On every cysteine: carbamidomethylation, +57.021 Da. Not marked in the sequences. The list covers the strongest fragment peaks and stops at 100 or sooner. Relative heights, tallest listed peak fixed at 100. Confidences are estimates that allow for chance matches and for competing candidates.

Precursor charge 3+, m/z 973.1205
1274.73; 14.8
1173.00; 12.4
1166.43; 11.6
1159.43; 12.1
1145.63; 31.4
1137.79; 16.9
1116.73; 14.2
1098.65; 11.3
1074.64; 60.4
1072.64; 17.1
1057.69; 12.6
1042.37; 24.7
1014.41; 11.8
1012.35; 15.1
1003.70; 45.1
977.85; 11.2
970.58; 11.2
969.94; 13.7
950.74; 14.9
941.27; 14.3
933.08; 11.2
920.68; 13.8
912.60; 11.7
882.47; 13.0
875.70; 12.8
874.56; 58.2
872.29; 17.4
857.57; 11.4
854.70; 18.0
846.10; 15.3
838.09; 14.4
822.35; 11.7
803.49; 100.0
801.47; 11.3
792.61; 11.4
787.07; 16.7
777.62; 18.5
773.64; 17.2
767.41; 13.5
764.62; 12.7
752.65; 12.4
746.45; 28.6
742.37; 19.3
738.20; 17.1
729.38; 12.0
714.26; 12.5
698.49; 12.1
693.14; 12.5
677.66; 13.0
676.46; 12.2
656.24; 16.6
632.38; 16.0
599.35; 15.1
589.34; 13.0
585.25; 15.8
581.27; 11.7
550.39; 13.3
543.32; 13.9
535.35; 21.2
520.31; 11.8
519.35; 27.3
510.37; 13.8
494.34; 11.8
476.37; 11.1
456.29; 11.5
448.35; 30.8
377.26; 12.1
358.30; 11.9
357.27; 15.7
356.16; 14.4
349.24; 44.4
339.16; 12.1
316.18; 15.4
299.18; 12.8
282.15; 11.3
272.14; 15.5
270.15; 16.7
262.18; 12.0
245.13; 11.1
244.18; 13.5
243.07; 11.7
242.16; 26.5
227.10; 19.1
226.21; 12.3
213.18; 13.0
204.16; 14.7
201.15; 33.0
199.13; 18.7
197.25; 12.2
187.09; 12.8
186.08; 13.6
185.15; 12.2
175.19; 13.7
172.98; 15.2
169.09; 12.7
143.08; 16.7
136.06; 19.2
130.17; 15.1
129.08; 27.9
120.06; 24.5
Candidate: LDSPPPS(ph)PITEASEAAEAAEAGNLAVSSR (likely); else LDSPPPSPIT(ph)EASEAAEAAEAGNLAVSSR (unlikely); else LDS(ph)PPPSPITEASEAAEAAEAGNLAVSSR (unlikely)
The peaks do not settle the modification site.
Precursor neutral mass: 2916.340 Da
Peaks accounted for (top candidate): y1 +R at 175.19, y2 +S at 262.18, y3 +S at 349.24, y4 +V at 448.35, y5 +A at 519.35, y6 +L at 632.38, y7 +N at 746.45, y8 +G at 803.49, y9 +A at 874.56, y10 +E at 1003.70, y11 +A at 1074.64, y12 +A at 1145.63, y22^2 at 1072.64, b3 +LDS at 316.18, b5 +PP at 510.37, b15^2 at 787.07, b16^2 +A at 822.35, y2-H2O at 244.18, b6-H2O at 589.34, b17-H3PO4^2 at 838.09, a2 at 201.15, y16^2 or b16-H3PO4^2 at 773.64, y13 or b13-H3PO4 at 1274.73, y5 iso1 at 520.31, y9 iso1 at 875.70

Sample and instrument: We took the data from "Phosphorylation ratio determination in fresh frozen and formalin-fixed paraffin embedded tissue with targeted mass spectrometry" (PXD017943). Sampled organism(s): Homo sapiens. Experimental condition: material: formalin-fixed paraffin-embedded brain tissue; clinical group: glioblastoma multiforme. Spectra from Orbitrap Fusion Lumos. Fragment tolerance: 0.5 m/z.